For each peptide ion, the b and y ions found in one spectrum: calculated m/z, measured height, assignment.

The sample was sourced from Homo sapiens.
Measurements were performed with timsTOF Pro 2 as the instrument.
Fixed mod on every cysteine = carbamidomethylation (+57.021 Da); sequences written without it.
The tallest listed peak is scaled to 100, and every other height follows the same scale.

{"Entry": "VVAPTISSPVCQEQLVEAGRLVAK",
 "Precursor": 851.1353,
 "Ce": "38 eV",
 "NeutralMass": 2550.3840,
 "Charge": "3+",
 "mzs": [199.144, 270.181, 317.218, 367.234, 430.302, 468.282, 471.790, 528.332, 581.366, 592.362, 643.425, 656.883, 668.398, 714.462, 720.912, 755.430, 843.505, 850.462, 852.483, 898.988, 942.504, 942.573, 986.020, 1042.562, 1055.657, 1061.552, 1093.086, 1141.612, 1167.628, 1177.131, 1183.716, 1203.146, 1226.665, 1312.758, 1440.817],
 "intensities": [32, 18, 19, 15, 9, 17, 24, 22, 35, 18, 45, 21, 32, 33, 38, 17, 15, 8, 25, 54, 26, 17, 100, 95, 21, 30, 22, 99, 21, 23, 10, 28, 15, 16, 13],
 "assignment": ["b2", "b3", "y3", "b4", "y4", "b5", "y9²⁺", "y10²⁺", "b6", "y11²⁺", "y6", "y12²⁺", "b7", "y7", "y13²⁺", "b8", "y8", "y15²⁺", "b9", "y16²⁺", "y17²⁺", "y9", "y18²⁺", "y19²⁺", "y10", "b20²⁺", "y20²⁺", "y21²⁺", "b22²⁺", "y22²⁺", "y11", "b23²⁺", "y23²⁺", "y12", "y13"]}

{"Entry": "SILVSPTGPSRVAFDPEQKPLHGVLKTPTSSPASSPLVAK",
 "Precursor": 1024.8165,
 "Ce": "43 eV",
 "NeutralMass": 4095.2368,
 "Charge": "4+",
 "mzs": [500.308, 772.456, 869.509, 956.541, 1527.817],
 "intensities": [100, 76, 22, 56, 66],
 "assignment": ["b5", "y8", "y9", "y10", "b15"]}

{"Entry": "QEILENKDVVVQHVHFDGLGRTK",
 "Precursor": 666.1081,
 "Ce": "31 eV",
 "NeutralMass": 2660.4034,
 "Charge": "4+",
 "mzs": [461.283, 633.839, 697.868, 698.378, 746.416, 747.402, 766.907, 796.936, 846.471, 855.457, 893.484, 1030.543],
 "intensities": [54, 60, 53, 100, 57, 81, 60, 84, 91, 68, 32, 54],
 "assignment": ["y4", "y11²⁺", "y12²⁺", "b12²⁺", "y7", "y13²⁺", "b13²⁺", "y14²⁺", "y15²⁺", "b7", "y8", "y9"]}

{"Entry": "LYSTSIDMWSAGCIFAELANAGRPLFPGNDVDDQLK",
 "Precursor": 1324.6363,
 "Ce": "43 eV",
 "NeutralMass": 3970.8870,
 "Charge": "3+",
 "mzs": [260.197, 665.350, 963.987, 1097.497, 1100.522, 1184.529, 1255.566, 1258.091, 1312.588, 1330.661, 1436.693, 1438.206, 1457.727, 1531.245],
 "intensities": [63, 100, 92, 78, 100, 44, 24, 71, 49, 21, 47, 51, 49, 76],
 "assignment": ["y2", "b6", "y18²⁺", "b9", "y10", "b10", "b11", "b23²⁺", "b12", "y24²⁺", "b26²⁺", "y27²⁺", "y13", "y28²⁺"]}

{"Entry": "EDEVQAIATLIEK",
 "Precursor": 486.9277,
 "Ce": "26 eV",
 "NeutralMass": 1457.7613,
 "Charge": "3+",
 "mzs": [389.239, 473.188, 502.324, 601.246, 603.371, 672.284, 674.408, 785.368, 787.492, 858.529, 986.588],
 "intensities": [46, 44, 79, 60, 100, 87, 55, 66, 53, 49, 75],
 "assignment": ["y3", "b4", "y4", "b5", "y5", "b6", "y6", "b7", "y7", "y8", "y9"]}

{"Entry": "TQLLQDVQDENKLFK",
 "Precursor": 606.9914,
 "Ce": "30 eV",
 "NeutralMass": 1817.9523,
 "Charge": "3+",
 "mzs": [294.181, 343.198, 407.265, 456.282, 511.269, 535.360, 560.803, 584.340, 618.317, 649.403, 682.346, 699.367, 738.888, 778.446, 795.430, 798.436, 859.460, 893.473, 1021.531, 1120.600, 1170.564, 1235.627, 1363.685],
 "intensities": [15, 38, 17, 24, 42, 16, 23, 21, 26, 18, 45, 53, 29, 17, 100, 25, 16, 20, 71, 3, 22, 23, 19],
 "assignment": ["y2", "b3", "y3", "b4", "y8²⁺", "y4", "y9²⁺", "b5", "y10²⁺", "y5", "y11²⁺", "b6", "y12²⁺", "y6", "y13²⁺", "b7", "y14²⁺", "y7", "y8", "y9", "b10", "y10", "y11"]}

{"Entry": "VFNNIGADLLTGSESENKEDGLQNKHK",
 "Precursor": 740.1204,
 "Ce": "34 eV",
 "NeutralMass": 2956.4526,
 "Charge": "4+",
 "mzs": [361.187, 470.254, 475.230, 588.314, 763.882, 831.400, 900.430, 944.484, 950.953, 1007.495, 1185.580, 1429.699],
 "intensities": [67, 37, 19, 66, 71, 19, 79, 34, 84, 100, 58, 6],
 "assignment": ["b3", "y8²⁺", "b4", "b5", "y13²⁺", "b8", "y16²⁺", "b9", "y17²⁺", "y18²⁺", "y22²⁺", "y26²⁺"]}

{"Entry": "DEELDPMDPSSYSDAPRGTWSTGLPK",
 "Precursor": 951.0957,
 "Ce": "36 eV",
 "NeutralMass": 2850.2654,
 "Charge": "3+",
 "mzs": [245.077, 374.119, 487.203, 602.230, 635.849, 818.410, 830.324, 945.351, 953.394, 953.968, 1011.482, 1077.002, 1125.528, 1183.042, 1239.584, 1270.690, 1304.105, 1304.561, 1385.717],
 "intensities": [35, 65, 54, 100, 44, 16, 12, 16, 25, 51, 21, 45, 58, 44, 24, 11, 3, 45, 15],
 "assignment": ["b2", "b3", "b4", "b5", "y12²⁺", "y15²⁺", "b7", "b8", "b17²⁺", "y18²⁺", "y19²⁺", "y20²⁺", "y21²⁺", "y22²⁺", "y23²⁺", "y12", "y24²⁺", "b24²⁺", "y13"]}

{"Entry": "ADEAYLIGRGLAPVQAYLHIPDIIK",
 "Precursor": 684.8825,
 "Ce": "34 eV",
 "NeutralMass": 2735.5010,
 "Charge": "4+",
 "mzs": [418.255, 523.767, 556.329, 585.361, 591.848, 698.445, 705.411, 1111.651, 1182.688],
 "intensities": [67, 85, 86, 52, 92, 53, 100, 54, 28],
 "assignment": ["y7²⁺", "b10²⁺", "y9²⁺", "y5", "y10²⁺", "y6", "y12²⁺", "y9", "y10"]}

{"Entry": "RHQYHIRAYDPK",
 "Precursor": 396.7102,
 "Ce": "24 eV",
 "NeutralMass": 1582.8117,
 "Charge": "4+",
 "mzs": [244.166, 294.167, 361.678, 422.226, 496.270, 500.272, 585.289, 670.834, 722.348],
 "intensities": [100, 73, 74, 44, 77, 54, 63, 56, 40],
 "assignment": ["y2", "b2", "b5²⁺", "b3", "b7²⁺", "y8²⁺", "b4", "b10²⁺", "b5"]}